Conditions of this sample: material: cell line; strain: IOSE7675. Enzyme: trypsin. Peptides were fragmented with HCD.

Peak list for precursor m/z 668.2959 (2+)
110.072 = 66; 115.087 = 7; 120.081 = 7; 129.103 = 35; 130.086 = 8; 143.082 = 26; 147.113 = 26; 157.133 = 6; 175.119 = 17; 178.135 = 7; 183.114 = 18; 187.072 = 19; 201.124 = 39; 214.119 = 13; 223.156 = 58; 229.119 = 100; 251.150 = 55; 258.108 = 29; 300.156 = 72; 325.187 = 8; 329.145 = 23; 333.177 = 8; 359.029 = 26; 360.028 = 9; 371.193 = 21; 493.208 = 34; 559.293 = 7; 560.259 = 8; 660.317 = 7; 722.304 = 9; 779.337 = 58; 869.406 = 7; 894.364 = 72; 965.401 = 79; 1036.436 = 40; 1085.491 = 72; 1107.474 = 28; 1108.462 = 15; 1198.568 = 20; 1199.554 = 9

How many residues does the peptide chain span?
13 residues long.

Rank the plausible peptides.
LDAAADGTQC(+57.02)GEK
Estimated confidence: very high, 99%

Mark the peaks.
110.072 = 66 [unassigned]; 115.087 = 7 [int. AA-CO]; 120.081 = 7 [unassigned]; 129.103 = 35 [y_1-H2O]; 130.086 = 8 [y_1-NH3]; 143.082 = 26 [int. AA]; 147.113 = 26 [y_1]; 157.133 = 6 [unassigned]; 175.119 = 17 [unassigned]; 178.135 = 7 [unassigned]; 183.114 = 18 [unassigned]; 187.072 = 19 [int. DA]; 201.124 = 39 [a_2]; 214.119 = 13 [int. AAA]; 223.156 = 58 [unassigned]; 229.119 = 100 [b_2]; 251.150 = 55 [unassigned]; 258.108 = 29 [int. DAA]; 300.156 = 72 [b_3]; 325.187 = 8 [unassigned]; 329.145 = 23 [int. DAAA]; 333.177 = 8 [y_3]; 359.029 = 26 [unassigned]; 360.028 = 9 [unassigned]; 371.193 = 21 [b_4]; 493.208 = 34 [y_4]; 559.293 = 7 [unassigned]; 560.259 = 8 [unassigned]; 660.317 = 7 [unassigned]; 722.304 = 9 [unassigned]; 779.337 = 58 [y_7]; 869.406 = 7 [unassigned]; 894.364 = 72 [y_8]; 965.401 = 79 [y_9]; 1036.436 = 40 [y_10]; 1085.491 = 72 [unassigned]; 1107.474 = 28 [y_11]; 1108.462 = 15 [unassigned]; 1198.568 = 20 [unassigned]; 1199.554 = 9 [unassigned]

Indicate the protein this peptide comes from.
A disintegrin and metalloproteinase with thrombospondin motifs 12 (ADAMTS12, P58397), residues 511 to 523.

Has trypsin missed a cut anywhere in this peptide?
Zero.

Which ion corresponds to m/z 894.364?
The signal at m/z 894.364 corresponds to y_8, namely the last 8 residues (DGTQCGEK), charge 1+.